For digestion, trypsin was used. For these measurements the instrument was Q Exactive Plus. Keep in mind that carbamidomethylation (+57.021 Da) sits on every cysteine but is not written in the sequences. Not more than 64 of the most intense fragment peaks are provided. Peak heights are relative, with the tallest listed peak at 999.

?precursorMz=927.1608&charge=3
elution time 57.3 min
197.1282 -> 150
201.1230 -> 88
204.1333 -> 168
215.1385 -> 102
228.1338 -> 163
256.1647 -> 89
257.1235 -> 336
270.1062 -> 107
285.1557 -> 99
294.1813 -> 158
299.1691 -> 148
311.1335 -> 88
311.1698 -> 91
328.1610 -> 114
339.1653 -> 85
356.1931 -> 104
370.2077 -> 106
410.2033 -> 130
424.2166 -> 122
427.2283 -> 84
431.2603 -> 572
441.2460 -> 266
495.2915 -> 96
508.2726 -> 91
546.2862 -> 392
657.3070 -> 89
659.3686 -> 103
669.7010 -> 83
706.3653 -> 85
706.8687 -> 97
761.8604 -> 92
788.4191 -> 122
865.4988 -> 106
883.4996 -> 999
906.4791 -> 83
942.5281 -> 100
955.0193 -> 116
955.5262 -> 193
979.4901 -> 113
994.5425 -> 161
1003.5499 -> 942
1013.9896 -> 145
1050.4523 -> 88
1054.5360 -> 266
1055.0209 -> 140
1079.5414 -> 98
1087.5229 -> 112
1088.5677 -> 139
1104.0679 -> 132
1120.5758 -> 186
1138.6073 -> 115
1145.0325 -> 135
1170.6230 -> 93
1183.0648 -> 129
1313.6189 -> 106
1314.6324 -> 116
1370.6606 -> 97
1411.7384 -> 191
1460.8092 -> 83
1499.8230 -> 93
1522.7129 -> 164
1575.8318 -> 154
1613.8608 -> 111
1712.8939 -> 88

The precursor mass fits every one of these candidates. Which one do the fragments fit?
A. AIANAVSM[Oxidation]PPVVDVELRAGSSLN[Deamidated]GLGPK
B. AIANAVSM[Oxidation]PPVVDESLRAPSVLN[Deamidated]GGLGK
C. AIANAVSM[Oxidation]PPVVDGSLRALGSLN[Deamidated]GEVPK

The peptide is AIANAVSM[Oxidation]PPVVDESLRAPSVLN[Deamidated]GGLGK (B).

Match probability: 99%
Identified fragments: y(2) +GK 204.1333; y(5) +GGL 431.2603; y(6) +N[Deamidated] 546.2862; y(7) +L 659.3686; y(10) +PSV 942.5281; y(16) 1613.8608; y(17) +V 1712.8939; y(18)^2 +V 906.4791; y(19)^2 +P 955.0193; y(20)^2 +P 1003.5499; y(22)^2 +SM[Oxidation] 1120.5758; b(3) +AIA 256.1647; b(4) +N 370.2077; b(5) +A 441.2460; y(20)-H2O^2 994.5425; b(5)-NH3 424.2166; internal GGL 228.1338; internal ANA 257.1235; internal NAV 285.1557; internal PPV 294.1813; internal IAN 299.1691; internal ANAV 356.1931; internal PPVVD 508.2726; y(19)^2 isotope 955.5262